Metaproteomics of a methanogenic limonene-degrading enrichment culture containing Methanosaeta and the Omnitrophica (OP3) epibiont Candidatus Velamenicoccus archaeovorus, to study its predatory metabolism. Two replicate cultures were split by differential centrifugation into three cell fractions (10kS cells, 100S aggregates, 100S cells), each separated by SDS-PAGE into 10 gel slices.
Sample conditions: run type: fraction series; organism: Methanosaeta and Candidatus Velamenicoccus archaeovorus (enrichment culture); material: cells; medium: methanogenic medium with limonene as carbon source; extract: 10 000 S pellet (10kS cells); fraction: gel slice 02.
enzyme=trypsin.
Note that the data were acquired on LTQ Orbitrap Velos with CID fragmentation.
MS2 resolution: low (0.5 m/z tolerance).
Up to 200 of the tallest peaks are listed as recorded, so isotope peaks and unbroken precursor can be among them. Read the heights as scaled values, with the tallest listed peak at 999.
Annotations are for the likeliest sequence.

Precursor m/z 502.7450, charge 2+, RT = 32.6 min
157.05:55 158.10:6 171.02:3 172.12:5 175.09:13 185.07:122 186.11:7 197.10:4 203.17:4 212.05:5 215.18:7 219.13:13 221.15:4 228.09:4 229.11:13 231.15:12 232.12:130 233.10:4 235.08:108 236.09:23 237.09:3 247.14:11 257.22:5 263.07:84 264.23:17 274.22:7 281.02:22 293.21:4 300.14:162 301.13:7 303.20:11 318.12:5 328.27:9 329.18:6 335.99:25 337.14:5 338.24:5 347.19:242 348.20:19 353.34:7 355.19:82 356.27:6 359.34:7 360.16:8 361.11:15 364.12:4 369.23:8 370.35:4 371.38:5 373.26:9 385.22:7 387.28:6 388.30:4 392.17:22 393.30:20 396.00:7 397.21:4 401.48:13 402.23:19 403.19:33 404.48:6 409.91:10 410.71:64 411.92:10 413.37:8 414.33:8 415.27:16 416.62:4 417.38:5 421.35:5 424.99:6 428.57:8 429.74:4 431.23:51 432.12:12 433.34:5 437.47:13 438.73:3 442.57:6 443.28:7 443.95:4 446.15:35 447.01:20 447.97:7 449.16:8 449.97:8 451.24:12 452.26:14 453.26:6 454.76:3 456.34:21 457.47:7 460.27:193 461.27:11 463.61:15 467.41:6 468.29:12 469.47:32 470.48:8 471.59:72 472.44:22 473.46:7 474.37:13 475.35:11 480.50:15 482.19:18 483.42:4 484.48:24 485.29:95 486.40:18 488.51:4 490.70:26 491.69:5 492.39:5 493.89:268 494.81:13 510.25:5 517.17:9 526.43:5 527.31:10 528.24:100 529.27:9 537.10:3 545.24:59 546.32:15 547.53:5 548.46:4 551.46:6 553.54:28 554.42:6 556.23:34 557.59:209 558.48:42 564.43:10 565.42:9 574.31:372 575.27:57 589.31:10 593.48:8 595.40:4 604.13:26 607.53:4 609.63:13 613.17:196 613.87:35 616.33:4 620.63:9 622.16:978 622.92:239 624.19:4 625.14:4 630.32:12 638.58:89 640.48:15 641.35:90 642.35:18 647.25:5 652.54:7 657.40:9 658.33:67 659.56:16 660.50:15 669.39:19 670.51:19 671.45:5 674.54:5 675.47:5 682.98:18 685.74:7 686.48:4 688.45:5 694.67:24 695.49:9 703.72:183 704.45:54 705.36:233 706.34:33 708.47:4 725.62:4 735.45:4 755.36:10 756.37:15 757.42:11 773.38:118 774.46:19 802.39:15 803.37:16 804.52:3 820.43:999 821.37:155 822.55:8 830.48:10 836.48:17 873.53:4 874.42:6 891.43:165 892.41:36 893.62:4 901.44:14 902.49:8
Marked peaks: y2 +GR 232.12; y3 +D 347.19; y4 +I 460.27; y6 +AC[Propionamide] 705.36; y7 +D 820.43; y7²⁺ 410.71; y8 +A 891.43; b2 +IA 185.07; b3 +D 300.14; b5 +AC[Propionamide] 545.24; b6 +I 658.33; b7 +D 773.38; precursor-H2O²⁺ 493.89; y4 M+1 461.27; b5 M+1 546.32; y6 M+1 706.34; b7 M+1 774.46; y7 M+1 821.37; y8 M+1 892.41
Best candidate: IADAC[Propionamide]IDGR - almost certain, 99%
Modified residues: propionamide on C5
Molecular formula: C40H69N13O15S
Precursor error: -0.2 ppm
Intensity explained: 39%
Bonds covered: 6 of 8
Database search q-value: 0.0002
Measured neutral mass: 1003.475 Da